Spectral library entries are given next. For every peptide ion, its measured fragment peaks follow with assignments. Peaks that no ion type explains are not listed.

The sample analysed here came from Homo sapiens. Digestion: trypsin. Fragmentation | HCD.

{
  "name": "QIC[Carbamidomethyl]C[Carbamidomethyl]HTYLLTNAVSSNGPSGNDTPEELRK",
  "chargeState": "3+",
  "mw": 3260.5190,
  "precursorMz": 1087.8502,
  "peakList": {"287.136": [7, "TNA internal"], "303.213": [5, "y2"], "416.297": [7, "y3"], "545.343": [7, "y4"], "671.833": [15, "y12^2+"], "682.243": [6, "b5-17"], "691.344": [6, "y13-18^2+"], "691.834": [7, "y13-17^2+"], "700.349": [24, "y13^2+"], "729.336": [18, "b12-18^2+"], "738.342": [17, "b12^2+"], "771.442": [46, "y6"], "779.368": [7, "b13-17^2+"], "783.294": [8, "b6-17"], "800.882": [7, "y15^2+"], "844.403": [15, "y16^2+"], "872.485": [42, "y7"], "945.364": [5, "b7-18"], "946.370": [7, "b7-17"], "986.471": [7, "y19^2+"], "987.514": [5, "y8"], "1059.442": [18, "b8-17"], "1081.841": [35, "parent-18^3+"], "1082.180": [100, "parent-17^3+"], "1093.552": [6, "y21^2+"], "1158.578": [22, "y10"], "1172.517": [12, "b9-17"], "1189.544": [16, "b9"], "1342.679": [24, "y12"], "1387.623": [6, "b11-17"], "1399.680": [28, "y13"], "1458.657": [18, "b12-17"], "1475.677": [7, "b12"], "1513.715": [7, "y14"], "1558.719": [8, "y28-17^2+"], "1600.753": [16, "y15"], "1670.778": [21, "y16-17"], "1687.807": [35, "y16"]}
}
Chance of being right: 0.99

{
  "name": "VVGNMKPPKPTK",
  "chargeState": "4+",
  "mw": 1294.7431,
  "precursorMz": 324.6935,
  "peakList": {"104.053": [13, "M immonium"], "129.103": [100, "y1-18"], "130.087": [11, "y1-17"], "147.113": [23, "y1"], "157.097": [10, "VG internal"], "171.113": [3, "PT-28 internal"], "171.150": [31, "a2"], "172.072": [19, "GN internal"], "173.111": [10, "y3^2+"], "199.109": [7, "PT internal"], "199.144": [4, "b2"], "226.155": [14, "KP internal"], "230.151": [3, "y2-18"], "248.161": [8, "y2"], "260.143": [11, "MK internal"], "271.140": [4, "VGN internal"], "327.206": [2, "y3-18"], "334.211": [15, "y6^2+"], "345.215": [33, "y3"], "366.544": [4, "y10^3+"], "398.257": [3, "y7^2+"], "399.567": [3, "y11^3+"], "399.901": [3, "y11^3+ iso1"], "463.778": [4, "y8^2+"], "473.311": [4, "y4"], "520.804": [4, "y9^2+"], "540.311": [3, "y10-18^2+"], "549.312": [28, "y10^2+"], "570.360": [8, "y5"], "649.405": [9, "y6-18"], "667.414": [57, "y6"]}
}
Chance of being right: 0.99

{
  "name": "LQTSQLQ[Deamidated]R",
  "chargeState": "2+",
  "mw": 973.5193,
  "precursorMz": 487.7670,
  "peakList": {"175.119": [13, "y1"], "216.100": [1, "SQ internal"], "225.123": [11, "b2-17"], "242.150": [23, "b2"], "304.162": [6, "y2"], "417.246": [8, "y3"], "422.220": [13, "y7-18^2+"], "478.764": [1, "parent-18^2+"], "479.263": [1, "parent-18^2+ iso1"], "528.279": [1, "y4-17"], "545.303": [7, "y4"], "632.337": [24, "y5"], "715.372": [1, "y6-18"], "716.360": [2, "y6-17"], "733.384": [100, "y6"], "843.432": [2, "y7-18"], "844.417": [15, "y7-17"], "861.442": [7, "y7"]}
}
Chance of being right: 0.99

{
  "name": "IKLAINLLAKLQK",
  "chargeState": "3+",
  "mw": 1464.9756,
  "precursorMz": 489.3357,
  "peakList": {"129.103": [100, "y1-18"], "130.087": [5, "y1-17"], "147.113": [8, "y1"], "157.134": [11, "LA-28 internal"], "185.129": [13, "LA internal"], "200.140": [9, "AK internal"], "224.177": [2, "b2-18"], "225.161": [2, "b2-17"], "228.135": [10, "IN internal"], "242.151": [3, "LQ internal"], "242.188": [10, "b2"], "257.162": [4, "y2-18"], "258.146": [7, "y2-17"], "275.173": [5, "y2"], "298.214": [3, "LAI internal"], "299.173": [7, "AIN internal"], "313.225": [5, "KLA internal"], "341.220": [10, "INL internal"], "350.741": [2, "y6^2+"], "355.272": [4, "b3"], "388.257": [13, "y3"], "412.257": [13, "LAIN internal"], "426.309": [8, "b4"], "441.286": [2, "AKLQ internal"], "451.640": [5, "y12^3+"], "454.304": [2, "INLL internal"], "464.304": [6, "y8^2+"], "516.353": [9, "y4"], "520.847": [8, "y9^2+"], "539.396": [3, "b5"], "556.366": [10, "y10^2+"], "570.367": [2, "y5-17"], "587.390": [32, "y5"], "604.399": [2, "y11-17^2+"], "612.908": [19, "y11^2+"], "636.410": [6, "b6-17"], "653.437": [14, "b6"], "668.446": [2, "y12-17^2+"], "676.957": [11, "y12^2+"], "700.475": [27, "y6"], "749.498": [2, "b7-17"], "766.522": [7, "b7"], "813.559": [10, "y7"], "910.578": [3, "y8-17"], "927.602": [17, "y8"], "1040.690": [5, "y9"], "1111.727": [2, "y10"]}
}
Chance of being right: 0.99